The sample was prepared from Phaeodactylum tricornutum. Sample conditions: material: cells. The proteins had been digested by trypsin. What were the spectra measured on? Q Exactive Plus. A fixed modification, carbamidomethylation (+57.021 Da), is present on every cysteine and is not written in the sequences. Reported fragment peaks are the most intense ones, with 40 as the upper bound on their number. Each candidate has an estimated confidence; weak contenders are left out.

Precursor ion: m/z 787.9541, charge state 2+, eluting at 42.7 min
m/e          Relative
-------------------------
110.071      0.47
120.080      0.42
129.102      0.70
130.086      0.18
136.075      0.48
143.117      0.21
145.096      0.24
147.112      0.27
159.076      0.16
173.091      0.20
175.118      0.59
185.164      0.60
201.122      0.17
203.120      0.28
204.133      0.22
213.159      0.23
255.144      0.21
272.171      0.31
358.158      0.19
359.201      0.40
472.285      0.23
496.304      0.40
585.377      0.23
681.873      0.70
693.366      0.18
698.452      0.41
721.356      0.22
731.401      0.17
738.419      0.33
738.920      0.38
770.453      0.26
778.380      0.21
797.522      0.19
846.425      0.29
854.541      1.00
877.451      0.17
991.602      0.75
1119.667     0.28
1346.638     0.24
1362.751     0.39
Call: VLGGEGAHGVLILSPR (99%)
PTMs: none | Precursor mass error: -0.2 ppm | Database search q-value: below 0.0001 | Species: Phaeodactylum tricornutum | Neutral mass: 1573.894 Da | Residues whose order the peaks leave open: G3-E5, G6-A7
Fragment assignments: 110.071 -> immonium H | 175.118 -> y1 | 185.164 -> a2 | 201.122 -> internal LS | 213.159 -> b2 | 255.144 -> y2-17 | 272.171 -> y2 | 359.201 -> y3 | 472.285 -> y4 | 496.304 -> y9^2+ | 681.873 -> y14^2+ | 693.366 -> a8 | 698.452 -> y6 | 721.356 -> b8 | 738.419 -> y15^2+ | 738.920 -> y15^2+ M+1 | 778.380 -> b9 | 797.522 -> y7 | 854.541 -> y8 | 877.451 -> b10 | 991.602 -> y9 | 1119.667 -> y11 | 1362.751 -> y14